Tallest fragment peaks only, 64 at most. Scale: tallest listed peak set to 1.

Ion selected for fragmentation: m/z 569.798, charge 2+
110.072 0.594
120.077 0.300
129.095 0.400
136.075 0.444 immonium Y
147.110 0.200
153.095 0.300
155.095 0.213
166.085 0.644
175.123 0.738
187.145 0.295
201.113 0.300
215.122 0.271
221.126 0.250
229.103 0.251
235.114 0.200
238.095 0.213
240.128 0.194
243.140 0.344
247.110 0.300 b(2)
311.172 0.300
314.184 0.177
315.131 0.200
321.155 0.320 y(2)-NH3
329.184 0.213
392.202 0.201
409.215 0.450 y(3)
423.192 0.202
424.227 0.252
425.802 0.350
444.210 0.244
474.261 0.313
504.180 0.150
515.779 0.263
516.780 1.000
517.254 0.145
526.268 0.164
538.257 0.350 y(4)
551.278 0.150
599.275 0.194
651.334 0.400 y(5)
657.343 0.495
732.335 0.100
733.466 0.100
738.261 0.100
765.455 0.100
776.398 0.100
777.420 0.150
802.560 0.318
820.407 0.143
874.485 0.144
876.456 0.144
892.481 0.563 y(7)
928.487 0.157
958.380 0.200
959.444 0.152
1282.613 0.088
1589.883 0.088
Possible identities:
- VM(+15.99)QLIEAYR	almost certain, 98%
Modifications: oxidation on M2
Neutral mass: 1137.581 Da
Order not shown by the fragments: V1-M2, Q3-L4, A7-R9

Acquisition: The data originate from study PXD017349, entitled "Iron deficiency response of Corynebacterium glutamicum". The origin of the sample is Corynebacterium glutamicum ATCC 13032. Protein cleavage by trypsin. Spectrometer: TripleTOF 6600.